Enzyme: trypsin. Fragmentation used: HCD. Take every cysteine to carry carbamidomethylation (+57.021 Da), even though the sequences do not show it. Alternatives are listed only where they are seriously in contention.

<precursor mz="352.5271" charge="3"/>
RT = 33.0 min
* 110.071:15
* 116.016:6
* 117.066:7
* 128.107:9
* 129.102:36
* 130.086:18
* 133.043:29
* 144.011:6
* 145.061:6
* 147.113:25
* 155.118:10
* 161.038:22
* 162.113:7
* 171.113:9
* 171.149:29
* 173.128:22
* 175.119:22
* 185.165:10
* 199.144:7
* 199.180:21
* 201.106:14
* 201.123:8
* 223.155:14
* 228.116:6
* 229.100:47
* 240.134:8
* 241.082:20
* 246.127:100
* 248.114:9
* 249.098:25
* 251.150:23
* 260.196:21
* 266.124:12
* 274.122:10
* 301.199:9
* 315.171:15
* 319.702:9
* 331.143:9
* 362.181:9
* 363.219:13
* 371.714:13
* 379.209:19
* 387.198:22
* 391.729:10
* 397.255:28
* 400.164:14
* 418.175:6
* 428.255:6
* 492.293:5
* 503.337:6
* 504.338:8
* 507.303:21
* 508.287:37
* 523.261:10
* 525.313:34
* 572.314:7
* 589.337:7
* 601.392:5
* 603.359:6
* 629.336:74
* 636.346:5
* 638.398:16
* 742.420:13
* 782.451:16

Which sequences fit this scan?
{"CIGSIQHLK": "probable, 95%"}

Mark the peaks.
147.113 = y1, 260.196 = y2, 397.255 = y3, 525.313 = y4, 638.398 = y5, 319.702 = y5++, 363.219 = y6++, 782.451 = y7, 391.729 = y7++, 274.122 = b2, 331.143 = b3, 418.175 = b4, 129.102 = y1-H2O, 130.086 = y1-NH3, 507.303 = y4-H2O, 508.287 = y4-NH3, 400.164 = b4-H2O, 133.043 = a1, 246.127 = a2, 379.209 = internal IQH, 492.293 = internal IQHL, 110.071 = Imm-H

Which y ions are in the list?
y1, y2, y3, y4, y5, y6 and y7.

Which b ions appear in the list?
b2, b3 and b4.